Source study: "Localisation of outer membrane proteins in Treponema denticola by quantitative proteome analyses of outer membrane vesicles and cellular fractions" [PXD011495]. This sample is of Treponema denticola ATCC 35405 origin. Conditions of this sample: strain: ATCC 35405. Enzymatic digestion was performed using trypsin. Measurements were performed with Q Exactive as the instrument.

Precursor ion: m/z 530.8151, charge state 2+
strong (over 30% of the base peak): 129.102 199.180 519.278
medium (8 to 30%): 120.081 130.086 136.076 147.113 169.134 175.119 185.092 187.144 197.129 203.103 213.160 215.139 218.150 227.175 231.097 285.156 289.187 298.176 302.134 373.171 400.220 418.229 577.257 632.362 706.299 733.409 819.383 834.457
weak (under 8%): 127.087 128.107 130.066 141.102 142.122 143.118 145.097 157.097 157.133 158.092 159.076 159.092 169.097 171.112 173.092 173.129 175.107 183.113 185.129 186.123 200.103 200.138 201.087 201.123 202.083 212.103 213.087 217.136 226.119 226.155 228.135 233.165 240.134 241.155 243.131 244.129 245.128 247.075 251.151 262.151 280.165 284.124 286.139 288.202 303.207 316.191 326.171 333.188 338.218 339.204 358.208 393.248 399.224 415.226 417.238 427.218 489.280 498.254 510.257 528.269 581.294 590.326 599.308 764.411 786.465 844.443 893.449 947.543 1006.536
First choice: LLTTITEAAK
Confidence: 0.99
Modifications: none
Chemical formula: C47H85N11O16
Mass error: -1.8 ppm
Share of listed intensity explained: 45%
Backbone bonds with an ion: 9 of 9
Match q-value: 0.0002
Protein match: Glutamate dehydrogenase (gdhA, Q73P03)
Protein positions: 8-17
Neutral mass: 1059.616 Da
Order taken from the database: none
Peak annotations: y1 = 147.11 | y2 = 218.15 | y3 = 289.19 | y4 = 418.23 | y5 = 519.28 | y6 = 632.36 | y7 = 733.41 | y8 = 834.46 | y9 = 947.54 | b2 = 227.18 | y1-H2O = 129.10 | y1-NH3 = 130.09 | y2-H2O = 200.14 | y2-NH3 = 201.12 | y4-H2O = 400.22 | a2 = 199.18 | TEA-H2O internal = 284.12 | TEA internal = 302.13 | TEAA internal = 373.17